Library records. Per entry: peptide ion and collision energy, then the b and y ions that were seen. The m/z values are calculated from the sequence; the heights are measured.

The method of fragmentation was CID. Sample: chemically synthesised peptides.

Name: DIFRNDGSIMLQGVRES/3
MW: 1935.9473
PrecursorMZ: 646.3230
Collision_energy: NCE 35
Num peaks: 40
229.118 2 b2
235.092 5 y2
245.635 1 y4^2
274.145 1 y5^2
338.175 2 y6^2
376.187 1 b3
381.182 1 b6^2
391.194 39 y3
394.717 5 y7^2
453.209 2 b8^2
460.237 9 y8^2
490.262 13 y4
509.751 5 b9^2
516.779 7 y9^2
532.288 3 b4
547.283 59 y5
560.295 3 y10^2
575.271 36 b10^2
588.806 12 y11^2
631.814 37 b11^2
675.342 34 y6
695.843 27 b12^2
703.341 2 y13^2
724.354 28 b13^2
761.358 4 b6
773.888 37 b14^2
781.391 5 y14^2
788.426 18 y7
851.938 100 b15^2
854.925 3 y15^2
905.411 9 b8
911.467 1 y16^2
916.460 59 b16^2
919.467 9 y8
1018.495 19 b9
1032.551 1 y9
1119.583 1 y10
1149.536 12 b10
1262.620 2 b11
1447.700 1 b13

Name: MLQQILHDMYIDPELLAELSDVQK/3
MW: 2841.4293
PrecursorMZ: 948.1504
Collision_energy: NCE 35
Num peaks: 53
275.171 1 y2
373.190 1 b3
374.240 4 y3
409.716 1 y7^2
432.742 1 b7^2
445.235 1 y8^2
489.267 45 y4
490.255 9 b8^2
501.249 4 b4
501.777 1 y9^2
555.775 1 b9^2
558.319 2 y10^2
576.299 20 y5
614.333 1 b5
637.307 4 b10^2
671.367 9 y12^2
689.383 14 y6
727.417 1 b6
728.880 1 y13^2
751.363 6 b12^2
785.422 1 y14^2
799.889 1 b13^2
818.425 14 y7
864.410 9 b14^2
864.476 9 b7
866.954 1 y15^2
889.463 20 y8
920.952 17 b15^2
932.474 1 y16^2
977.494 17 b16^2
989.988 1 y17^2
1002.547 8 y9
1013.013 16 b17^2
1077.534 30 b18^2
1110.543 4 b9
1115.631 3 y10
1134.076 29 b19^2
1171.601 1 y20^2
1177.592 100 b20^2
1235.106 12 b21^2
1235.630 12 y21^2
1244.673 1 y11
1273.607 6 b10
1284.640 16 b22^2
1341.726 5 y12
1348.669 30 b23^2
1386.691 19 b11
1456.753 2 y13
1501.718 12 b12
1569.837 1 y14
1727.813 1 b14
1840.897 1 b15
1953.981 1 b16

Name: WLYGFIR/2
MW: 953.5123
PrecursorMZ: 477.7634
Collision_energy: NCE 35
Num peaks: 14
175.119 1 y1
246.650 1 y4^2
288.203 1 y2
300.171 36 b2
328.182 1 y5^2
384.724 1 y6^2
435.271 2 y3
463.234 9 b3
492.293 17 y4
520.255 1 b4
655.356 100 y5
667.324 1 b5
768.440 4 y6
780.408 1 b6

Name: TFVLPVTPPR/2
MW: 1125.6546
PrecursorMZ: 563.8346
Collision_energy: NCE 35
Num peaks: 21
175.119 2 y1
249.123 15 b2
272.172 1 y2
285.174 1 y5^2
333.700 7 y6^2
348.192 31 b3
369.224 16 y3
390.242 5 y7^2
439.777 3 y8^2
461.276 45 b4
470.272 5 y4
558.329 1 b5
569.341 1 y5
657.397 3 b6
666.393 100 y6
758.445 11 b7
779.477 18 y7
855.497 1 b8
878.546 19 y8
952.550 1 b9
1025.614 1 y9

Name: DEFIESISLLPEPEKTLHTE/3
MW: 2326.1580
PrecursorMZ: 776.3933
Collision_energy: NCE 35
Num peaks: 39
245.077 10 b2
249.108 1 y2
250.129 1 y4^2
386.167 1 y3
392.145 17 b3
477.748 5 y8^2
499.251 1 y4
505.229 8 b4
542.269 1 y9^2
590.796 26 y10^2
600.299 1 y5
634.272 6 b5
647.338 14 y11^2
703.880 13 y12^2
721.304 4 b6
728.394 2 y6
747.396 37 y13^2
803.938 13 y14^2
834.388 2 b7
847.454 37 y15^2
857.436 1 y7
864.441 1 b15^2
911.975 100 y16^2
921.420 2 b8
954.489 2 y8
968.517 72 y17^2
971.506 1 b17^2
1034.504 4 b9
1040.036 1 b18^2
1042.052 95 y18^2
1083.532 1 y9
1090.560 2 b19^2
1106.573 1 y19^2
1147.588 4 b10
1180.584 2 y10
1293.668 1 y11
1373.683 1 b12
1406.753 1 y12
1599.779 1 b14